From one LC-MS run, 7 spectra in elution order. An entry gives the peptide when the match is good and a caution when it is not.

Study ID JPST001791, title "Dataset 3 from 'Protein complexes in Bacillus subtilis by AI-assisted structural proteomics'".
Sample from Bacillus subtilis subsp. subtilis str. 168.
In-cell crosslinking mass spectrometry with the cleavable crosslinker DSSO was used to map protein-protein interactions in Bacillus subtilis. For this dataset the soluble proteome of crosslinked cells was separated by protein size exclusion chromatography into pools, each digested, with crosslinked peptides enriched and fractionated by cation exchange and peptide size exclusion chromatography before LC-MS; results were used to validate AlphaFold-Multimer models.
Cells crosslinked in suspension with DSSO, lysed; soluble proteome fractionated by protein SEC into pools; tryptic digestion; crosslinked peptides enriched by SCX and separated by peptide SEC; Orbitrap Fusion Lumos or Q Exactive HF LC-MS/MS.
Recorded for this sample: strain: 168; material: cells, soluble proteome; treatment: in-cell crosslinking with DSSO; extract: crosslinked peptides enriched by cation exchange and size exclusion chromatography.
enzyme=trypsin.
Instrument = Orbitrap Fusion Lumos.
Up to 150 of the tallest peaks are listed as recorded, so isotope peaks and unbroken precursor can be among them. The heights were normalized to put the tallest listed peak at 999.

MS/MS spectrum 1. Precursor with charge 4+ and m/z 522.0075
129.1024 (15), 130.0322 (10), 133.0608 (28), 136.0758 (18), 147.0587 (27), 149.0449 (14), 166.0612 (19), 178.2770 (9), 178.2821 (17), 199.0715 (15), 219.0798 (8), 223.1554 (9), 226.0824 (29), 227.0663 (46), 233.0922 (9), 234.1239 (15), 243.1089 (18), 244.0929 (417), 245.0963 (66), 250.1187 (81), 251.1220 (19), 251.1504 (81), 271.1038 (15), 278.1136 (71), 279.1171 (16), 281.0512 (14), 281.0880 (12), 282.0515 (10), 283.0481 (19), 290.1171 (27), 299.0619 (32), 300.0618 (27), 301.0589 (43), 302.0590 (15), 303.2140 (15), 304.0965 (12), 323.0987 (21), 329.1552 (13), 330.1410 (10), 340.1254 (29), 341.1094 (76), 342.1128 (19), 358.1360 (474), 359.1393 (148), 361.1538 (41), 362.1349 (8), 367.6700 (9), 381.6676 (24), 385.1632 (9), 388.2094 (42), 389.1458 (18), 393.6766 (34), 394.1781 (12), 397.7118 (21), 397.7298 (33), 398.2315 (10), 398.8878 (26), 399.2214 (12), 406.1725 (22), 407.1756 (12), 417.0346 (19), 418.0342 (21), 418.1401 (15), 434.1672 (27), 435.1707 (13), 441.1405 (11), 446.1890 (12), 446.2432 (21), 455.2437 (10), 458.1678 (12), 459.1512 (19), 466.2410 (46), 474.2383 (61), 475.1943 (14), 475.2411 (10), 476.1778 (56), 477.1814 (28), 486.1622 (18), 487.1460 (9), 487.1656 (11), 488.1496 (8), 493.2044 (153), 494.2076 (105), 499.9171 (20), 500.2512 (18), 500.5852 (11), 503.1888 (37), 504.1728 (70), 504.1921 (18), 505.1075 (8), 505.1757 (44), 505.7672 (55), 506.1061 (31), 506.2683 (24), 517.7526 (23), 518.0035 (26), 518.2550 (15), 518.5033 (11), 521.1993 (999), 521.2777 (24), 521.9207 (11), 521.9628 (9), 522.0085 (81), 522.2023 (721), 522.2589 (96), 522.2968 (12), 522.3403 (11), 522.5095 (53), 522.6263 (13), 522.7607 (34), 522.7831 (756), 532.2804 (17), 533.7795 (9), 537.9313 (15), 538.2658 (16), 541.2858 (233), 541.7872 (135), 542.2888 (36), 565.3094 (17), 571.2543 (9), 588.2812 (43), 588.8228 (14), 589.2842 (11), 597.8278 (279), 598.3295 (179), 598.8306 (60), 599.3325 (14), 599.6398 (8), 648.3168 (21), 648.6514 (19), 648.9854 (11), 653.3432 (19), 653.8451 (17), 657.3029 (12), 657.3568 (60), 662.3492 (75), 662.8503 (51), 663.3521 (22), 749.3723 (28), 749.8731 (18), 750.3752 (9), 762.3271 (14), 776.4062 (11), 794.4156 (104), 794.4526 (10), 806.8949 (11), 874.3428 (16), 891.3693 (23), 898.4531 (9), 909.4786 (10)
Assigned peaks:
ion	m/z
y2	303.2140
y4	565.3094
y6	794.4526
y6^2+	397.7298
y7	909.4786
y7^2+	455.2437
y8^2+	505.7672
y9^2+	541.2858
y10^2+	597.8278
y10^3+	398.8878
y11^2+	662.3492
y12^2+	749.3723
y12^3+	499.9171
y13^3+	537.9313
y15^2+	898.4531
y16^3+	648.3168
b3	290.1171
b4	361.1538
b5	474.2383
b6	588.2812
b7	762.3271
b8	891.3693
y1-H2O	129.1024
y9-H2O^2+	532.2804
y10-H2O^2+	588.8228
y11-H2O^2+	653.3432
b6-NH3	571.2543
b8-NH3	874.3428
a5	446.2432
prec-NH3^4+	517.7526
prec^4+	522.0085
internal NC[+71.0371]E	418.1401
y6^2+ M+1	398.2315
y10^3+ M+1	399.2214
b5 M+1	475.2411
y12^3+ M+1	500.2512
y12^3+ M+2	500.5852
y8^2+ M+1	506.2683
prec-NH3^4+ M+1	518.0035
prec-NH3^4+ M+2	518.2550
prec-NH3^4+ M+3	518.5033
prec^4+ M+1	522.2589
prec^4+ M+2	522.5095
prec^4+ M+3	522.7607
y13^3+ M+1	538.2658
y9^2+ M+1	541.7872
y9^2+ M+2	542.2888
b6 M+1	589.2842
y10^2+ M+1	598.3295
y10^2+ M+2	598.8306
y10^2+ M+3	599.3325
y16^3+ M+1	648.6514
y16^3+ M+2	648.9854
y11-H2O^2+ M+1	653.8451
y11^2+ M+1	662.8503
y11^2+ M+2	663.3521
y12^2+ M+1	749.8731
y12^2+ M+2	750.3752
Assignment: AAM[+15.9949]ALNC[+71.0371]EIATDTKFDRK
How sure: 0.90
Source protein: Aspartyl/glutamyl-tRNA(Asn/Gln) amidotransferase subunit B (gatB, O30509) | Residues: 62-79

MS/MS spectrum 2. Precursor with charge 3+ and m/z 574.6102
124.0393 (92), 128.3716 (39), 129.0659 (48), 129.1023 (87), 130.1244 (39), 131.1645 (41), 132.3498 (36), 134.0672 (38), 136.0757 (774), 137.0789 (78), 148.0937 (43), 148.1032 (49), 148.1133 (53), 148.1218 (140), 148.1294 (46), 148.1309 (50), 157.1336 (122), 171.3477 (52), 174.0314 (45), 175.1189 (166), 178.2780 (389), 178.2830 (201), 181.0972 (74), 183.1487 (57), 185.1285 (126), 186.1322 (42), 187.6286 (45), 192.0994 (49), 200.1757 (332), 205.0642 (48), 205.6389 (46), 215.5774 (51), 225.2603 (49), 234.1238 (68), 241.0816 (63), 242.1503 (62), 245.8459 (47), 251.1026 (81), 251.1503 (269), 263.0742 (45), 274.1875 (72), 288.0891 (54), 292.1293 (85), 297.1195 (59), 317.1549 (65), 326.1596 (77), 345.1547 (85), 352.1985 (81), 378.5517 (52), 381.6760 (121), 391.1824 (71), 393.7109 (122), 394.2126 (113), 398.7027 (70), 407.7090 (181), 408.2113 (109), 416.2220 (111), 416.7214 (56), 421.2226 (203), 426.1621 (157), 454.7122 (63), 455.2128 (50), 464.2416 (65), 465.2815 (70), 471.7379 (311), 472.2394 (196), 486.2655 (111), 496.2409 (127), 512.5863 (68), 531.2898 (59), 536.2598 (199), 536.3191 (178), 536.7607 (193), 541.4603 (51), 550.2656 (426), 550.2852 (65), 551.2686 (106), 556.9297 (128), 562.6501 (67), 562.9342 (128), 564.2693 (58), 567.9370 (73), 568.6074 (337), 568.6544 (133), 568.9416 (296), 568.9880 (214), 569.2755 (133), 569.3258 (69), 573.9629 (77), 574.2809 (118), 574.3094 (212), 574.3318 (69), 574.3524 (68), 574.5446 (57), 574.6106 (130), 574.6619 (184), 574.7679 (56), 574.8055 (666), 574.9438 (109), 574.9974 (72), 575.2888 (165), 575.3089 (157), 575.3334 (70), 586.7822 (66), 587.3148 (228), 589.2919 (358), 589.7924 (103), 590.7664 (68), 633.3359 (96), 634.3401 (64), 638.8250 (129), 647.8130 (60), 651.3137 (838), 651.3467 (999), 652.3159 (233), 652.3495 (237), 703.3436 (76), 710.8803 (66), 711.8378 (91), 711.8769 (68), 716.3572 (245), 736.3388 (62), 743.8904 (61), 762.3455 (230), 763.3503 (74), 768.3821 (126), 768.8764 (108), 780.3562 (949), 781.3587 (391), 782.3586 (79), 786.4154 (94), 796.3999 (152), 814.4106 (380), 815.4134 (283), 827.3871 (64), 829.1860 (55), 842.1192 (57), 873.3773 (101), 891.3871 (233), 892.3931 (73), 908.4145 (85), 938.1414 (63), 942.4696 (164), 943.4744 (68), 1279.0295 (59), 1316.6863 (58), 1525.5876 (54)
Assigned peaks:
ion	m/z
y1	175.1189
y2	274.1875
y3	421.2226
y4	550.2656
y5	651.3137
y5^2+	326.1596
y6	780.3562
y7	908.4145
y7^2+	454.7122
y12^2+	736.3388
b2	251.1503
b3	352.1985
b4	465.2815
b5	536.3191
b6	651.3467
b7	814.4106
b7^2+	407.7090
b8	942.4696
b8^2+	471.7379
b9^2+	536.2598
b10^2+	586.7822
y4-CH4SO	486.2655
y5-CH4SO	587.3148
y5-H2O^2+	317.1549
y6-CH4SO	716.3572
y6-H2O	762.3455
y6-H2O^2+	381.6760
y7-NH3	891.3871
b6-H2O	633.3359
b7-H2O	796.3999
b7-H2O^2+	398.7027
a7	786.4154
prec-H2O^3+	568.6074
prec^3+	574.6106
internal LA-CO	157.1336
internal LA	185.1285
internal YQ	292.1293
imm. Y	136.0757
imm. Y M+1	137.0789
internal LA M+1	186.1322
b7^2+ M+1	408.2113
y7^2+ M+1	455.2128
b8^2+ M+1	472.2394
b9^2+ M+1	536.7607
y4 M+1	551.2686
prec-H2O^3+ M+1	568.9416
prec-H2O^3+ M+2	569.2755
b6-H2O M+1	634.3401
y5 M+1	652.3159
b6 M+1	652.3495
y6-H2O M+1	763.3503
y6 M+1	781.3587
y6 M+2	782.3586
b7 M+1	815.4134
y7-NH3 M+1	892.3931
b8 M+1	943.4744
Assignment: LHTLADYQETEM(+15.99)VR
How sure: 0.99
Elemental formula: C73H116N20O26S | Source protein: Uncharacterized protein YceG (yceG, O34809) | Residues: 340-353 | Residues whose order the peaks leave open: L1-H2

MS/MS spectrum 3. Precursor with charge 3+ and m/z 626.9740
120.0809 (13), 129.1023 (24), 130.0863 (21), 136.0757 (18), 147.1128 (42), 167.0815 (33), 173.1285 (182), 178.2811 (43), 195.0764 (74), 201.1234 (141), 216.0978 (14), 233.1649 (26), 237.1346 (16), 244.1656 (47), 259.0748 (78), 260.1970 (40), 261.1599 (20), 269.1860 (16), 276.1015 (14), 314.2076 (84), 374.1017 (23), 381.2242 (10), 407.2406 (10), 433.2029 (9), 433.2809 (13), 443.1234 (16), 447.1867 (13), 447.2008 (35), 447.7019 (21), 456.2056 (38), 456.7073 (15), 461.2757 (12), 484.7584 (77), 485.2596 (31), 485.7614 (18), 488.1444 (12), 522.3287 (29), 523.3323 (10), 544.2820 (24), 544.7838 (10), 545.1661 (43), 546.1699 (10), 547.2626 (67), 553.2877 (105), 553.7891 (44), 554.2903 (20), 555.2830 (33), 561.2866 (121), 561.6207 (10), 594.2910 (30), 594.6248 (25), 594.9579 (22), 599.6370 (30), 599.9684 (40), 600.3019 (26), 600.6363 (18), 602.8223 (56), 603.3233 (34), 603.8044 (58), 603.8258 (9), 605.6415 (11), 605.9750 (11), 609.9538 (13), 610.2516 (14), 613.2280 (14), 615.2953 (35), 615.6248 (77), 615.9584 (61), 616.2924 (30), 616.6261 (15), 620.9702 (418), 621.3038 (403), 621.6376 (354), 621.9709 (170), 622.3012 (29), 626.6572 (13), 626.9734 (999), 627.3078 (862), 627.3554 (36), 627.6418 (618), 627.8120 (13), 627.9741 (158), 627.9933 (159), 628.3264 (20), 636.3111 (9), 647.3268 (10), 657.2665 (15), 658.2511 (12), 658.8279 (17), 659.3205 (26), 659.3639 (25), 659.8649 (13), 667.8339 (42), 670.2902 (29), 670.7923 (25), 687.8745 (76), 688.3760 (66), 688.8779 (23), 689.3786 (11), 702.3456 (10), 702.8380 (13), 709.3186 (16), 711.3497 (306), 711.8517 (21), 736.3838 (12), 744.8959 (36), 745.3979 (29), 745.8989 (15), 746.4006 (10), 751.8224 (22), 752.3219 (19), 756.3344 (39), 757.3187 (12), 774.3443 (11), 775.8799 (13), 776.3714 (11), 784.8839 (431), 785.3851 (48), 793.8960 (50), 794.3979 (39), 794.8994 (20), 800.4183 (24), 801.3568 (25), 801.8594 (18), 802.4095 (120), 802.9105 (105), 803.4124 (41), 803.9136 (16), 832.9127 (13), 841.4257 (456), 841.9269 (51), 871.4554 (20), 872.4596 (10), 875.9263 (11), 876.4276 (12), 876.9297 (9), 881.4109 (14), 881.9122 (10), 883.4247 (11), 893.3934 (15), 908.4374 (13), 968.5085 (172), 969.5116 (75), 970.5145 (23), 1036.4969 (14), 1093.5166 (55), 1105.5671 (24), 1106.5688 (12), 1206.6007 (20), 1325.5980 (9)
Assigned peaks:
ion	m/z
y1	147.1128
y2	260.1970
y4	522.3287
y6	800.4183
y7	871.4554
y8	968.5085
y8^2+	484.7584
y9	1105.5671
y9^2+	553.2877
y10^2+	602.8223
y11^2+	659.3639
y12^2+	687.8745
y13^2+	744.8959
y14^2+	802.4095
y15^2+	875.9263
b2	276.1015
b7	774.3443
b8^2+	456.2056
y1-H2O	129.1023
y1-NH3	130.0863
y9-H2O^2+	544.2820
y13-NH3^2+	736.3838
y14-NH3^2+	793.8960
b2-NH3	259.0748
b3-NH3	374.1017
b4-NH3	488.1444
b5-NH3	545.1661
b6-H2O	657.2665
b6-NH3	658.2511
b7-H2O	756.3344
b7-NH3	757.3187
b8-H2O	893.3934
b8-H2O^2+	447.2008
b12-H2O^2+	670.2902
b13-H2O^2+	751.8224
b14-H2O^2+	801.3568
prec-CH4SO^3+	605.6415
prec-H2O^3+	620.9702
prec^3+	626.9734
internal GLVH	407.2406
internal PAYD	447.1867
internal PAYDY	610.2516
internal PAYDYV	709.3186
imm. Y	136.0757
b8-H2O^2+ M+1	447.7019
b8^2+ M+1	456.7073
y8^2+ M+1	485.2596
y8^2+ M+2	485.7614
y4 M+1	523.3323
y9-H2O^2+ M+1	544.7838
b5-NH3 M+1	546.1699
y9^2+ M+1	553.7891
y9^2+ M+2	554.2903
y10^2+ M+1	603.3233
y10^2+ M+2	603.8258
prec-CH4SO^3+ M+1	605.9750
prec-H2O^3+ M+1	621.3038
prec-H2O^3+ M+2	621.6376
prec-H2O^3+ M+3	621.9709
prec^3+ M+1	627.3078
prec^3+ M+2	627.6418
prec^3+ M+3	627.9741
y11^2+ M+1	659.8649
b12-H2O^2+ M+1	670.7923
y12^2+ M+1	688.3760
y12^2+ M+2	688.8779
y12^2+ M+3	689.3786
y13^2+ M+1	745.3979
y13^2+ M+2	745.8989
y13^2+ M+3	746.4006
b13-H2O^2+ M+1	752.3219
y14-NH3^2+ M+1	794.3979
y14-NH3^2+ M+2	794.8994
b14-H2O^2+ M+1	801.8594
y14^2+ M+1	802.9105
y14^2+ M+2	803.4124
y14^2+ M+3	803.9136
y7 M+1	872.4596
y15^2+ M+1	876.4276
y15^2+ M+2	876.9297
y8 M+1	969.5116
y8 M+2	970.5145
y9 M+1	1106.5688
Assignment: QM(+15.99)DNGLVHPAYDYVLK
How sure: 0.99
Elemental formula: C84H127N21O26S | Source protein: Glycine--tRNA ligase alpha subunit (glyQ, P54380) | Residues: 223-238 | Residues whose order the peaks leave open: Y11-D12, Y13-V14

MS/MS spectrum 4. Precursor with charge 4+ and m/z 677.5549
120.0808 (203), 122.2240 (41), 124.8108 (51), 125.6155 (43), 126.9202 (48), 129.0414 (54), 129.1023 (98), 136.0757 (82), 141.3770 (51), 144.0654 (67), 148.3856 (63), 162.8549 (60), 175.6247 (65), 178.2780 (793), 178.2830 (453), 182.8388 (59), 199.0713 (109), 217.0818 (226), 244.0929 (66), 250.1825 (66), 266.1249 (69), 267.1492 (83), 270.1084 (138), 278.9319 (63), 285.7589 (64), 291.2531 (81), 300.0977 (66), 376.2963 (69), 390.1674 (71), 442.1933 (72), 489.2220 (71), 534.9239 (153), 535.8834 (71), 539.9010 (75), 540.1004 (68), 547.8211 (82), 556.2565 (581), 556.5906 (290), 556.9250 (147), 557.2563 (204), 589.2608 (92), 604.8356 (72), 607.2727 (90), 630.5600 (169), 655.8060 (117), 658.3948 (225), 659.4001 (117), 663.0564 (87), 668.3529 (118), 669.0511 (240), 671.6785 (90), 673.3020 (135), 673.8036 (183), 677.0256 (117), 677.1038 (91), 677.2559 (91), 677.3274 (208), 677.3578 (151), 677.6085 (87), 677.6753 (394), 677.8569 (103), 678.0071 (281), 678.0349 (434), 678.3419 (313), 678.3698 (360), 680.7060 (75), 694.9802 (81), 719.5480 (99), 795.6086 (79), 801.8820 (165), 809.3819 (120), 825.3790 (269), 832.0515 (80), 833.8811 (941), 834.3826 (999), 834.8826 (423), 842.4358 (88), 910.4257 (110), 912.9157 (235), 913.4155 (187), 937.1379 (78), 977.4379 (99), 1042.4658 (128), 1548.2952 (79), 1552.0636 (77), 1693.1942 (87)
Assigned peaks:
ion	m/z
y14^2+	833.8811
y14^3+	556.2565
y16^2+	912.9157
y17^2+	977.4379
b2	217.0818
b6	607.2727
y1-H2O	129.1023
y14-CH4SO^2+	801.8820
y18-NH3^2+	1042.4658
b2-H2O	199.0713
b3-H2O	270.1084
b5-H2O	442.1933
b6-H2O	589.2608
prec-NH3^4+	673.3020
imm. F	120.0808
imm. Y	136.0757
y14^3+ M+1	556.5906
y14^3+ M+2	556.9250
y14^3+ M+3	557.2563
y14^2+ M+1	834.3826
y14^2+ M+2	834.8826
y16^2+ M+1	913.4155
Assignment: DTATAFFEGTPGYEEQM(+15.99)FGEHAKK
How sure: 0.60

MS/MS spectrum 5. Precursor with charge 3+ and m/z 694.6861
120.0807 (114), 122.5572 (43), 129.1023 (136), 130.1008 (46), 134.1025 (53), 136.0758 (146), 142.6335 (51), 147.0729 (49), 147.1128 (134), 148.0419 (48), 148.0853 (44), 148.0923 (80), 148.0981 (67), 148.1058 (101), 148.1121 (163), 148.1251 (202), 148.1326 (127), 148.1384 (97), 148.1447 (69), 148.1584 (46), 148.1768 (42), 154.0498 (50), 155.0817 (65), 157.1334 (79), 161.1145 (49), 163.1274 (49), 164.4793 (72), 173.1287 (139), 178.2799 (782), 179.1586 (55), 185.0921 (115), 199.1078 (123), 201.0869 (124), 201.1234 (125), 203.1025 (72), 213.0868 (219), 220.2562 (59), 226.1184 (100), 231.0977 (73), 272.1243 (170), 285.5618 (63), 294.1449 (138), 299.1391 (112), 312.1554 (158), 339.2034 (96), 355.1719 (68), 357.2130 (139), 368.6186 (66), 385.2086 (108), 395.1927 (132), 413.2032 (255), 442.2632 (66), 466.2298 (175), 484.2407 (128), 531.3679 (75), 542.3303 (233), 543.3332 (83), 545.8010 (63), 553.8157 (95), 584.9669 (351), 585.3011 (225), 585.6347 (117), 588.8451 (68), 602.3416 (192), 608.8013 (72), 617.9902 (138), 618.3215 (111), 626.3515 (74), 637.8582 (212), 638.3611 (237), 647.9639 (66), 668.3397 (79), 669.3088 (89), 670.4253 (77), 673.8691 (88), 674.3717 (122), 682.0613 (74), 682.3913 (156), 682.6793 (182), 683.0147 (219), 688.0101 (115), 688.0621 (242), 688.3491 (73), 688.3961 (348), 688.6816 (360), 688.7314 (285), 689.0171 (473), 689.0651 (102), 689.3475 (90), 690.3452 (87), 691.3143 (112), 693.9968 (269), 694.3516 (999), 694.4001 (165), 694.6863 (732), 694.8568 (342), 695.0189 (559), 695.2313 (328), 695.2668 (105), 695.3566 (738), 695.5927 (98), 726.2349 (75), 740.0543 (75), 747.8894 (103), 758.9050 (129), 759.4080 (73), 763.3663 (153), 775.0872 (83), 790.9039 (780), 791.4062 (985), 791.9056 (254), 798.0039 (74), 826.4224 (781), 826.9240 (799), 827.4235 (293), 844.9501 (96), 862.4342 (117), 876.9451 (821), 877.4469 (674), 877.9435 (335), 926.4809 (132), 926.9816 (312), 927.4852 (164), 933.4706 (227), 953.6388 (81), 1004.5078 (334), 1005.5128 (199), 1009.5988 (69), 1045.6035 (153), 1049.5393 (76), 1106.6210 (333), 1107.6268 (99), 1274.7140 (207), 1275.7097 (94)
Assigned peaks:
ion	m/z
y1	147.1128
y5	542.3303
y6	670.4253
y9	1045.6035
y12^2+	673.8691
y14^2+	790.9039
y15^2+	826.4224
y16^2+	876.9451
y16^3+	584.9669
y17^2+	926.4809
y17^3+	617.9902
b2	231.0977
y1-H2O	129.1023
y14-CH4SO^2+	758.9050
y16-CH4SO^2+	844.9501
b2-H2O	213.0868
b3-H2O	312.1554
b4-H2O	413.2032
b5-H2O	484.2407
a2	203.1025
prec-H2O^3+	688.6816
prec^3+	694.6863
imm. F	120.0807
y5 M+1	543.3332
y16^3+ M+1	585.3011
y16^3+ M+2	585.6347
y17^3+ M+1	618.3215
y12^2+ M+1	674.3717
prec-H2O^3+ M+1	689.0171
prec-H2O^3+ M+2	689.3475
prec^3+ M+1	695.0189
prec^3+ M+2	695.3566
y14-CH4SO^2+ M+1	759.4080
y14^2+ M+1	791.4062
y14^2+ M+2	791.9056
y15^2+ M+1	826.9240
y15^2+ M+2	827.4235
y16^2+ M+1	877.4469
y16^2+ M+2	877.9435
Assignment: ETVTASM(+15.99)DSVDFLKPIGQK
How sure: 0.99
Elemental formula: C90H148N22O32S | Source protein: Uncharacterized acyl-CoA thioester hydrolase YkhA (ykhA, P49851) | Residues: 55-73 | Residues whose order the peaks leave open: E1-T2, S6-M7, D8-V10, D11-L13, P15-Q18

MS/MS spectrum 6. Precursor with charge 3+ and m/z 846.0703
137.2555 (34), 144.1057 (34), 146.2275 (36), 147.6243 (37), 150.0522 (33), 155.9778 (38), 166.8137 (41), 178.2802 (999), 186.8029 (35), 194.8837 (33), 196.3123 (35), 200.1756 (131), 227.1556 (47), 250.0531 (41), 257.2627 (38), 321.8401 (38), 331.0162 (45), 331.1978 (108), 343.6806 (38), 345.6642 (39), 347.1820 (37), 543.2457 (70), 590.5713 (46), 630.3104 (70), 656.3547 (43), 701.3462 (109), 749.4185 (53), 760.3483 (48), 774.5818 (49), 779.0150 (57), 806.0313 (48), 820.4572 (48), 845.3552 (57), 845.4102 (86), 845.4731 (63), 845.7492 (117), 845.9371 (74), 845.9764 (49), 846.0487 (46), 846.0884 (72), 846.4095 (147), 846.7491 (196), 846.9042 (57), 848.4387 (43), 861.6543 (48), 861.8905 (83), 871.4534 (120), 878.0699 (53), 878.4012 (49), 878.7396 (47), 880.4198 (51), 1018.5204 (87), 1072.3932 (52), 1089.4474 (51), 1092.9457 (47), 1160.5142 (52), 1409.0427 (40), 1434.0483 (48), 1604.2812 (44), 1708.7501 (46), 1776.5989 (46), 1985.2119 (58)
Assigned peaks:
ion	m/z
y6	630.3104
y7	701.3462
y9	871.4534
y10	1018.5204
b10^2+	543.2457
b17^2+	861.8905
Assignment: HNVM(+15.99)NAM(+15.99)AAIAAGAYFGIAPEDAAK
How sure: 0.90
Elemental formula: C110H170N30O35S2 | Source protein: UDP-N-acetylmuramoyl-tripeptide--D-alanyl-D-alanine ligase (murF, P96613) | Residues: 280-304 | Residues whose order the peaks leave open: H1-I10, A11-Y15, P20-K25

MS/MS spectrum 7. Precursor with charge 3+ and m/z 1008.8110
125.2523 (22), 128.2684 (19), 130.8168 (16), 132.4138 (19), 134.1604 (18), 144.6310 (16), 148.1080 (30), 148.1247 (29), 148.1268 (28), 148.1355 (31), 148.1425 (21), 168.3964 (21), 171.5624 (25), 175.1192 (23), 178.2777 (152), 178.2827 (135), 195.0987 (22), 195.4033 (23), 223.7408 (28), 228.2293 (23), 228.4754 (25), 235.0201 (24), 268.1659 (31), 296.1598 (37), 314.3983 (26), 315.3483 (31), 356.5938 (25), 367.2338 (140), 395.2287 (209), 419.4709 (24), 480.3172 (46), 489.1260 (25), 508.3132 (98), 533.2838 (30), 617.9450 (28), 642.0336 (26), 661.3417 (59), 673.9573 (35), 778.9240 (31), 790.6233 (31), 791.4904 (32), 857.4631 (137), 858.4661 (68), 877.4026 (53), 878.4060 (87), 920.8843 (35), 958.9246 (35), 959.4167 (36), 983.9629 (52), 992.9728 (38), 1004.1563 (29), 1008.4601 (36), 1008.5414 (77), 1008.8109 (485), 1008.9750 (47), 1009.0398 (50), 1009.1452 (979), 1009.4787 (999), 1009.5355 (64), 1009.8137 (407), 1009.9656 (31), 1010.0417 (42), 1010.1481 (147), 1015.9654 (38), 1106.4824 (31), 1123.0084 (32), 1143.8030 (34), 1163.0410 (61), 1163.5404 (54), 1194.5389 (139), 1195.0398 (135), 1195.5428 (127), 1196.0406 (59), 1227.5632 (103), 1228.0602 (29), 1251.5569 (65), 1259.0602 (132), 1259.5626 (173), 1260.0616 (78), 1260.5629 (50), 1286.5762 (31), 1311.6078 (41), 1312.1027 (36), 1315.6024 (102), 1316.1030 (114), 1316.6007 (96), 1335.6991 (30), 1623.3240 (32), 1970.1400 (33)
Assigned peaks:
ion	m/z
y1	175.1192
y17^2+	958.9246
y22^2+	1194.5389
y23^2+	1259.0602
y24^2+	1315.6024
b3	296.1598
b4	395.2287
b5	508.3132
a3	268.1659
a4	367.2338
a5	480.3172
prec^3+	1008.8109
prec^3+ M+1	1009.1452
prec^3+ M+2	1009.4787
prec^3+ M+3	1009.8137
y22^2+ M+1	1195.0398
y22^2+ M+2	1195.5428
y22^2+ M+3	1196.0406
y23^2+ M+1	1259.5626
y23^2+ M+2	1260.0616
y23^2+ M+3	1260.5629
y24^2+ M+1	1316.1030
y24^2+ M+2	1316.6007
Assignment: (-17.03)-QALVIEGSDVLANHFGM(+15.99)APGM(+15.99)LTEHESR
How sure: 0.60